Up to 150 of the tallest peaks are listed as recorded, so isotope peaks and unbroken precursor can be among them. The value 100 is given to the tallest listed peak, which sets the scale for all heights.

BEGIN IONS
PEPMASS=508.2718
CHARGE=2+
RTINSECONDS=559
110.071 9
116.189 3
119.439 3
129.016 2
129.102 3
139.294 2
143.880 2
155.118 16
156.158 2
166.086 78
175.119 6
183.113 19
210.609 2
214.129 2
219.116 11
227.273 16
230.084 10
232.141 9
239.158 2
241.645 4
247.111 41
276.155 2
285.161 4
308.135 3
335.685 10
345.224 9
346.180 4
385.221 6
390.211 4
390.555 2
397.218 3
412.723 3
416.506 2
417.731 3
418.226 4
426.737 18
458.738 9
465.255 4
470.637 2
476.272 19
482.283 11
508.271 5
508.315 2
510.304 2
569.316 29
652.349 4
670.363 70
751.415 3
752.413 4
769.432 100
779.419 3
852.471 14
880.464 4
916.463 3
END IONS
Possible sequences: {"VM(ox)VTSHLGR": "99%"}
Calculated mass: 1014.5280 Da; Mass error: +1.0 ppm; Matched intensity: 70%; Bonds covered: 8 of 8; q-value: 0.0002; Observed mass: 1014.529 Da; Residues the ladder does not order: none
Labelled peaks: 110.07: imm H; 175.12: y1; 183.11: b2-CH4SO; 214.13: y2-H2O; 219.12: a2; 232.14: y2; 241.65: y4^2; 247.11: b2; 276.16: y5-H2O^2; 285.16: y5^2; 335.69: y6^2; 345.22: y3; 346.18: b3; 385.22: y7^2; 426.74: y8-CH4SO^2; 458.74: y8^2; 465.26: y4-NH3; 476.27: p-CH4SO^2; 482.28: y4; 508.27: p^2; 569.32: y5; 652.35: y6-H2O; 670.36: y6; 751.42: y7-H2O; 769.43: y7; 852.47: y8-CH4SO; 916.46: y8

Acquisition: Digestion: trypsin. For these spectra the fragmentation method was HCD.